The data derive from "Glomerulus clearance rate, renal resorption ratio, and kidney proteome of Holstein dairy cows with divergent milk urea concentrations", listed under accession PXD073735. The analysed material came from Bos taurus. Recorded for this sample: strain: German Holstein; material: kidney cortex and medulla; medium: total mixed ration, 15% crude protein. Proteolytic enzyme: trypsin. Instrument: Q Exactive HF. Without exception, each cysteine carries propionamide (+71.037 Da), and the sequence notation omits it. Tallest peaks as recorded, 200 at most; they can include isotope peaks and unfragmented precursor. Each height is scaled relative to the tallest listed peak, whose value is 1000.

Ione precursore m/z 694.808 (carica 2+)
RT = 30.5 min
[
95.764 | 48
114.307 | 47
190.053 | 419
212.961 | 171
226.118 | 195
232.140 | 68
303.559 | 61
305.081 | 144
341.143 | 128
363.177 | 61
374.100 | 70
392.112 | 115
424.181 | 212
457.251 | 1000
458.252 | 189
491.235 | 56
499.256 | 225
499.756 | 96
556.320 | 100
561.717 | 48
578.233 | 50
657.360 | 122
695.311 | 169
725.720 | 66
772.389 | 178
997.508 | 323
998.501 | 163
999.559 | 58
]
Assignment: (+42.01)-M(+15.99)DSPQDTVPQGR [confident]
PTMs: acetylation on the N-terminus and oxidation on M1 | Elemental formula: C55H89N17O23S | Monoisotopic mass: 1387.6038 Da | Cleavages seen: 8 of 11 | Protein match: Multidrug and toxin extrusion protein (SLC47A2, A0A3Q1MWZ9) | Position in protein: 1-12 | Protein's organism: Bos taurus
Peaks accounted for: 190.053 = b1, 226.118 = int PQ, 232.140 = y2, 305.081 = b2, 341.143 = int PQD, 374.100 = b3-18, 392.112 = b3, 457.251 = y4, 458.252 = y4 isotope, 499.256 = y9^2+, 499.756 = y9^2+ isotope, 556.320 = y5, 657.360 = y6, 772.389 = y7, 997.508 = y9